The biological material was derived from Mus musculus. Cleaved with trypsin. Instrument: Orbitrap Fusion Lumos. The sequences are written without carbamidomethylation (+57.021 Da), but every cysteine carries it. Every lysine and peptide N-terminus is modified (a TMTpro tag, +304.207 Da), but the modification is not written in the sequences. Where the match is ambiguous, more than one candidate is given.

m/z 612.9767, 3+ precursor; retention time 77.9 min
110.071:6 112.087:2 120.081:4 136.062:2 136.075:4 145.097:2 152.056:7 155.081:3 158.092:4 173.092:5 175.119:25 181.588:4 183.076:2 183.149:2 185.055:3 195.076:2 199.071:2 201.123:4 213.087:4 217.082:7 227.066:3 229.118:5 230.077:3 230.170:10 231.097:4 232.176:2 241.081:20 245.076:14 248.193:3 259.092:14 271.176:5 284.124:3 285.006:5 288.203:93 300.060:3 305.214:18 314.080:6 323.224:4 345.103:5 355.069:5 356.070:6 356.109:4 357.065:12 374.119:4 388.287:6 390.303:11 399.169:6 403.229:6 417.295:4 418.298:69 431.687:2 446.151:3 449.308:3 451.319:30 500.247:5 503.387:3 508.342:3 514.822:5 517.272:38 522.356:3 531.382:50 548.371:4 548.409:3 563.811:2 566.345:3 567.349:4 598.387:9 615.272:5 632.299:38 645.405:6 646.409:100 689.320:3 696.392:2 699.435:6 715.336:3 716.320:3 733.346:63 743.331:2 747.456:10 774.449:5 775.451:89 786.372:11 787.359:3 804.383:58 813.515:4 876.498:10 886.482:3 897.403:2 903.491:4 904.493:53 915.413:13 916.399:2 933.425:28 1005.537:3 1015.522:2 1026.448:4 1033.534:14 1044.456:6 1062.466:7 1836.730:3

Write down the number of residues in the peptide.
Residue count: 13.

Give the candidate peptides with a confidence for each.
LLDEEEATDNDLR (confidence 99%)

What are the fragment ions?
112.087: immonium R-NH3, 145.097: AT-CO internal, 155.081: AT-H2O internal, 158.092: y1-NH3, 173.092: AT internal, 175.119: y1, 199.071: TD-H2O internal, 201.123: LD-CO internal, 217.082: TD internal, 227.066: DE-H2O internal, 229.118: LD internal, 230.077: DN internal, 231.097: EE-CO internal, 241.081: EE-H2O internal, 245.076: DE internal, 259.092: EE internal, 271.176: y2-NH3, 288.203: y2, 305.214: tag ion, 345.103: DND internal, 356.109: DEE-H2O internal, 374.119: DEE internal, 390.303: a1, 403.229: y3, 418.298: b1, 446.151: TDND internal, 500.247: y4-NH3, 503.387: a2, 517.272: y4, 531.382: b2, 615.272: y5-NH3, 632.299: y5, 646.409: b3, 715.336: y6-H2O, 716.320: y6-NH3, 733.346: y6, 747.456: a4, 775.451: b4, 786.372: y7-H2O, 787.359: y7-NH3, 804.383: y7, 876.498: a5, 886.482: b5-H2O, 904.493: b5, 915.413: y8-H2O, 916.399: y8-NH3, 933.425: y8, 1005.537: a6, 1015.522: b6-H2O, 1033.534: b6, 1044.456: y9-H2O, 1062.466: y9